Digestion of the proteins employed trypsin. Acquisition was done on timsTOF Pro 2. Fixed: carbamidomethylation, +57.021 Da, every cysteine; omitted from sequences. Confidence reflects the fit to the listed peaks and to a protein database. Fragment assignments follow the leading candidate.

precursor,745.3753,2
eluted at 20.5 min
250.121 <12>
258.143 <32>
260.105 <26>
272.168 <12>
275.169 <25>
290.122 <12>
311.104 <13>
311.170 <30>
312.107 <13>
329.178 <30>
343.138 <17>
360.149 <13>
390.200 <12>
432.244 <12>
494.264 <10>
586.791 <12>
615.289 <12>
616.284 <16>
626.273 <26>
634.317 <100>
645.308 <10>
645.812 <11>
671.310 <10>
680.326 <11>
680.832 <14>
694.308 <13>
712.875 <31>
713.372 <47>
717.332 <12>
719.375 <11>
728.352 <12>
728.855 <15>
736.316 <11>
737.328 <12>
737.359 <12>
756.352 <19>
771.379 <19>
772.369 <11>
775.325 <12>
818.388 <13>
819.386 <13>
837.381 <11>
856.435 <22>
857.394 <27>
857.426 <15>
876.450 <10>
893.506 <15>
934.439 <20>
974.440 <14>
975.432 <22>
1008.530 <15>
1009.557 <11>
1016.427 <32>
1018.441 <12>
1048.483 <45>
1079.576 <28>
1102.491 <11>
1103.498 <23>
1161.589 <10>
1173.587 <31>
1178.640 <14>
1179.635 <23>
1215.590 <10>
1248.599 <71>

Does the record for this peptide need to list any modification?
No, there is none to report.

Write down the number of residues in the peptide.
Residue count: 12.

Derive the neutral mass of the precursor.
Applying (m/z − 1.00728) × 2 yields 1488.736 Da.

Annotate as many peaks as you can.
275.169 [y2 +QK]; 390.200 [y3 +D]; 634.317 [y5 +PF]; 771.379 [y6 +H]; 934.439 [y7 +Y]; 1048.483 [y8 +N]; 1161.589 [y9 +I]; 1248.599 [y10 +S]; 329.178 [b3 +IQS]; 719.375 [b6 +INY]; 856.435 [b7 +H]; 1215.590 [b10 +PFD]; 258.143 [y2-NH3]; 616.284 [y10-NH3^2]; 680.326 [y11-NH3^2]; 311.170 [b3-H2O]; 680.832 [y11-NH3^2 isotope]

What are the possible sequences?
IQSINYHPFDQK, 99%